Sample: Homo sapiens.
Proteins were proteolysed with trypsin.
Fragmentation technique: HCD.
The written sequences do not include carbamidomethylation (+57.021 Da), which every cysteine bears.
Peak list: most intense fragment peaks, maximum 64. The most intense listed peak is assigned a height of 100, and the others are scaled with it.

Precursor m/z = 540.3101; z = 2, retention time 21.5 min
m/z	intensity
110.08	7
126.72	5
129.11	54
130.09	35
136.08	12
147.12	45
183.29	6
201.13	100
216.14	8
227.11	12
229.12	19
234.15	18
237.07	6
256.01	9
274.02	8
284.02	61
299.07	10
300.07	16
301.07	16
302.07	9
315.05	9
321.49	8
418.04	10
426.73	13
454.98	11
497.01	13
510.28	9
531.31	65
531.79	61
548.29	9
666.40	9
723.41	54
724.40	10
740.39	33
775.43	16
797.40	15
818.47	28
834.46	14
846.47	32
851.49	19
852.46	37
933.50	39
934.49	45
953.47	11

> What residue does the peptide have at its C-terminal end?
Lysine, written K.

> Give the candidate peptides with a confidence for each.
  Q(+0.98)VKGRIYSK (high)

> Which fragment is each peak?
{"510.28": "y4", "531.31": "p-18^2+", "531.79": "p-17^2+", "666.40": "y5", "723.41": "y6", "818.47": "a7", "834.46": "y7-17", "846.47": "b7", "851.49": "y7", "933.50": "b8"}

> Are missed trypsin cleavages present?
2 left uncut: after K3 and R5.